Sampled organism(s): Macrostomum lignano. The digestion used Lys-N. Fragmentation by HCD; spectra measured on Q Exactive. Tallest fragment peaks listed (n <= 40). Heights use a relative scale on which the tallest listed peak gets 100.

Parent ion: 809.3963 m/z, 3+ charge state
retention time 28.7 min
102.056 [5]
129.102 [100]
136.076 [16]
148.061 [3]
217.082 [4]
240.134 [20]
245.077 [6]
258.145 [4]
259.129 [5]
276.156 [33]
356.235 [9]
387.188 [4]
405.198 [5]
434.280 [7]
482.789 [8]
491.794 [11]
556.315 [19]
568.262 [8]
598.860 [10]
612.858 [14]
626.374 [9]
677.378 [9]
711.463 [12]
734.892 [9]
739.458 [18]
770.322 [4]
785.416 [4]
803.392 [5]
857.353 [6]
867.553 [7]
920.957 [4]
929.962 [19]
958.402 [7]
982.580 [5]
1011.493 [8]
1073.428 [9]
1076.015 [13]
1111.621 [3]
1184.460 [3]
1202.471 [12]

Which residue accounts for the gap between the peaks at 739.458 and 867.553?
The gap amounts to 128.095; the matching residue is lysine (K) at residue mass 128.095.

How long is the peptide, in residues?
Peptide length = 20 residues.

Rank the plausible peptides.
KRVNQIKDEIEDTSSDYEKE
Certainty: confident

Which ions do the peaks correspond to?
102.056 immonium E, 136.076 immonium Y, 148.061 y1, 217.082 int. DT, 245.077 int. DE, 258.145 y2-H2O, 259.129 y2-NH3, 276.156 y2, 387.188 y3-H2O, 405.198 y3, 434.280 b7(2+), 482.789 b8-H2O(2+), 491.794 b8(2+), 556.315 b9(2+), 568.262 y4, 612.858 b10(2+), 626.374 b5, 677.378 b11(2+), 711.463 a6, 734.892 b12(2+), 739.458 b6, 770.322 y6, 785.416 b13(2+), 803.392 parent-H2O(3+), 857.353 y7, 867.553 b7, 920.957 b16-H2O(2+), 929.962 b16(2+), 958.402 y8, 982.580 b8, 1011.493 b17(2+), 1073.428 y9, 1076.015 b18(2+), 1111.621 b9, 1184.460 y10-H2O, 1202.471 y10

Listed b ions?
b5, b6, b7, b8, b9, b10, b11, b12, b13, b16, b17 and b18.

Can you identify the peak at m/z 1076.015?
The peak at m/z 1076.015 is b18(2+): the first 18 residues (KRVNQIKDEIEDTSSDYE), charge 2+.